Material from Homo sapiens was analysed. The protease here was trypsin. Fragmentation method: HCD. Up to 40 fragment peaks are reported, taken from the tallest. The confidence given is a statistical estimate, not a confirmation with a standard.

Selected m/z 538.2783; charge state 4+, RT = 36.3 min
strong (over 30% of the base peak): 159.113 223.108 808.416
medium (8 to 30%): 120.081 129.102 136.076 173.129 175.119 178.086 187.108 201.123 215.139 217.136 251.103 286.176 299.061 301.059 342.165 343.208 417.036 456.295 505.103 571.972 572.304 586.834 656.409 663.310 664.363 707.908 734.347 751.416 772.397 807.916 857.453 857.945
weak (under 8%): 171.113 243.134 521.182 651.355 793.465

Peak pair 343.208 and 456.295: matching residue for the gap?
Gap: 113.087 | Match: leucine or isoleucine (L/I) | Residue mass: 113.084

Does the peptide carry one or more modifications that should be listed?
No.

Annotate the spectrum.
y1 175.119; y3 343.208; y4 456.295; y6 656.409; y7 793.465; y11++ 664.363; y13++ 772.397; y14++ 807.916; y15++ 857.453; y15+++ 571.972; b2 251.103; a2 223.108; internal SV-CO 159.113; internal VA 171.113; internal SI-CO 173.129; internal SV 187.108; internal SI 201.123; internal SVV 286.176; Imm-Y 136.076; y15+++ isotope 572.304; y14++ isotope 808.416

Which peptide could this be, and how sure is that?
SYSVVASEYDKQHSILPAR
ID confidence: confident, 99%

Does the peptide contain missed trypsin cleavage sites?
Count: 1. Location: after K11.

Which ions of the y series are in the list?
y1, y3, y4, y6, y7, y11, y13, y14 and y15.

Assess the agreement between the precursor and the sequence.
Theoretical m/z = 538.2774, thus error = +1.7 ppm.